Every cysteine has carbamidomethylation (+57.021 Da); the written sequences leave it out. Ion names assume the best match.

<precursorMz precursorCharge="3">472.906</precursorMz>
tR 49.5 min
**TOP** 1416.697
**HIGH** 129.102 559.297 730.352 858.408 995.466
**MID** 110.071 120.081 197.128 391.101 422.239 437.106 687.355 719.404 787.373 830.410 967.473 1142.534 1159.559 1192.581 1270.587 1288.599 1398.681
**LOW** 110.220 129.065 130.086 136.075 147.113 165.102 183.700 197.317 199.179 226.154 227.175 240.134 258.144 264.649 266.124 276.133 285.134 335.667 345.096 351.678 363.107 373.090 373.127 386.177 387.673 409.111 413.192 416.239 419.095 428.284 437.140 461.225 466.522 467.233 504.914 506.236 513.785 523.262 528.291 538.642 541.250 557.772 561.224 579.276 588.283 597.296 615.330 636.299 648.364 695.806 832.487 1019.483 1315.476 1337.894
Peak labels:
m/z 110.071: immonium H
m/z 120.081: immonium F
m/z 129.065: internal-GA
m/z 129.102: y1-H2O
m/z 130.086: y1-NH3
m/z 147.113: y1
m/z 197.128: a2
m/z 258.144: y2-NH3
m/z 264.649: b4²⁺
m/z 266.124: internal-GAH
m/z 276.133: internal-FQ
m/z 285.134: internal-HF
m/z 335.667: y6-NH3²⁺
m/z 413.192: internal-HFQ
m/z 422.239: y3
m/z 467.233: prec-NH3³⁺
m/z 506.236: internal-FRSD
m/z 523.262: y9²⁺
m/z 528.291: b4
m/z 559.297: y4
m/z 588.283: y10-NH3²⁺
m/z 687.355: y6
m/z 730.352: b6
m/z 787.373: b7
m/z 830.410: a8
m/z 858.408: b8
m/z 967.473: a9
m/z 995.466: b9
m/z 1142.534: b10
m/z 1192.581: y10
m/z 1270.587: b11
m/z 1416.697: prec
Proposed peptide: (pyro)-QIFRSDGAHFQK [secure, 99%]
PTMs: cyclisation to pyroglutamate on the N-terminus; Formula: C64H93N19O18; Calculated mass: 1415.6946 Da; Share of listed intensity explained: 75%; Backbone bonds with an ion: 9 of 11; Protein match: Intraflagellar transport protein 27 homolog (IFT27, Q9BW83); Position in protein: 23-34; Species: Homo sapiens; Order not shown by the fragments: Q1-I2, S5-D6

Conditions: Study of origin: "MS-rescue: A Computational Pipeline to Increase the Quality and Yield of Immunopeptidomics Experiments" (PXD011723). Taxonomy: Homo sapiens. No protease step here; the peptides were measured undigested. Measurements were performed with Orbitrap Fusion Lumos as the instrument.